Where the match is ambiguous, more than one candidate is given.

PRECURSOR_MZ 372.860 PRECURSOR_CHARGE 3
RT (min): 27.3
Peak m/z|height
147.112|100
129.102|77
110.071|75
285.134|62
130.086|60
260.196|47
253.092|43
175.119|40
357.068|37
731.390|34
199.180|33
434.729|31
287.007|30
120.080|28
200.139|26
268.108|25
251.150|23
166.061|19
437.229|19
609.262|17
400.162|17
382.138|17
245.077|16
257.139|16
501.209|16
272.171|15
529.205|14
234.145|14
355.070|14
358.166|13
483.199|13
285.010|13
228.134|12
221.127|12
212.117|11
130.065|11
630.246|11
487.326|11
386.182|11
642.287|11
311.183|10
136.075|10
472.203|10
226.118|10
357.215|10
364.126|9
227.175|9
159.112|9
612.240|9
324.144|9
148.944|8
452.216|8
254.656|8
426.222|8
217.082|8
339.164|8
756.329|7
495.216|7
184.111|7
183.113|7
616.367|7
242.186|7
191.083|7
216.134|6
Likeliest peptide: TFHDELNLK
Conf.: 0.99
Matched intensity: 49%
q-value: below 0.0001
Protein: Nucleoporin NUP188 (NUP188, P52593)
Protein positions: 1121-1129
Taxon: Saccharomyces cerevisiae
Measured neutral mass: 1115.558 Da
Ions assigned: 147.112 is y1, 129.102 is y1-H2O, 110.071 is H immonium, 130.086 is y1-NH3, 260.196 is y2, 731.390 is y6, 434.729 is y7^2, 120.080 is F immonium, 400.162 is int. FHD, 382.138 is int. HDE, 501.209 is b4, 529.205 is int. FHDE, 483.199 is b4-H2O, 221.127 is a2, 630.246 is b5, 487.326 is y4, 386.182 is b3, 472.203 is int. DELN, 357.215 is y3-NH3, 364.126 is int. HDE-H2O, 612.240 is b5-H2O, 495.216 is int. HDEL, 616.367 is y5, 242.186 is y2-H2O

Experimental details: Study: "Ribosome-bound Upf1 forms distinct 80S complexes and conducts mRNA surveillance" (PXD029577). Organism of origin: Saccharomyces cerevisiae. Conditions of this sample: method: Orbitrap Fusion Lumos, C-terminal FLAG tag dataset. Enzymatic digestion was performed using trypsin.